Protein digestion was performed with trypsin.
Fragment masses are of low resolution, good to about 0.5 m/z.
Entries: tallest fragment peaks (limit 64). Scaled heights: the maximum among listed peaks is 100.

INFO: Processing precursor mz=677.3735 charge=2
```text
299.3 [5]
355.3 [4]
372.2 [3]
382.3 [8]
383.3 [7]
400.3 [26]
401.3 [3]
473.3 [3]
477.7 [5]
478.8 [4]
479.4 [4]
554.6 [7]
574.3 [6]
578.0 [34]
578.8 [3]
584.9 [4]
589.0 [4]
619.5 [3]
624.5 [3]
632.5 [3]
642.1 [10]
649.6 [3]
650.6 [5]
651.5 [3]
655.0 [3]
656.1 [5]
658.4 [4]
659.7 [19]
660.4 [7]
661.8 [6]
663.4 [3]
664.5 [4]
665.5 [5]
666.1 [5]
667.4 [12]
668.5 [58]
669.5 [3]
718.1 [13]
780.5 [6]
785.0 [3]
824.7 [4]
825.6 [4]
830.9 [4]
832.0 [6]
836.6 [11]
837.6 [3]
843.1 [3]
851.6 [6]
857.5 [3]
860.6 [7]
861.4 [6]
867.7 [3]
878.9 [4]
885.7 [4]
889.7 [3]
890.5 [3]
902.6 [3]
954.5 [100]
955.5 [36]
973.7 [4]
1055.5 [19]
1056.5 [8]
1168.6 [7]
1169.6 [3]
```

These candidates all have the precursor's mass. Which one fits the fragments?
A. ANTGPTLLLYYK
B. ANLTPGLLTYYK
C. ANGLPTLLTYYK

B, ANLTPGLLTYYK. Matched b and y ions by option: 5 for A, 14 for B and 9 for C.

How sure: 99%
Identified fragments:
473.3  y3
574.3  y4
857.5  y7
954.5  y8
1055.5  y9
1168.6  y10
642.1  y11++
299.3  b3
400.3  b4
667.4  b7
780.5  b8
382.3  b4-H2O
372.2  a4
668.5  p-H2O++
401.3  b4 13C
955.5  y8 13C
1056.5  y9 13C
1169.6  y10 13C